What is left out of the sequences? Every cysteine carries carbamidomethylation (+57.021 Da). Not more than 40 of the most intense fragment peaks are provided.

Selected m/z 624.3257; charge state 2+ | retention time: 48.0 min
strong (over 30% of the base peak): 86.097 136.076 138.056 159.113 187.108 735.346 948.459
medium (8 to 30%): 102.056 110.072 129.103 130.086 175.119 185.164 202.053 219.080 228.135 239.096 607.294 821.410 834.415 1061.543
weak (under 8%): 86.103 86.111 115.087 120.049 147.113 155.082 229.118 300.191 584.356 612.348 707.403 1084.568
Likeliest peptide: SVLNVQEMTAR, 0.99
Molecular formula: C51H90N16O18S; Calculated mass: 1246.6340 Da; Mass error: +2.3 ppm; Cleavages seen: 5 of 10; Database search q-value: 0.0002
Annotation:
m/z 86.097: L/I immonium
m/z 159.113: a2
m/z 187.108: b2
m/z 948.459: y8
m/z 735.346: y6
m/z 1061.543: y9
m/z 175.119: y1
m/z 228.135: internal LN
m/z 834.415: y7
m/z 102.056: E immonium
m/z 300.191: b3

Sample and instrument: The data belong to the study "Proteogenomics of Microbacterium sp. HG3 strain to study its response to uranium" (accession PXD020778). Taxonomy: Microbacterium sp. Experimental condition: strain: HG3. Proteins were subjected to digestion with trypsin. Instrument used: Q Exactive HF.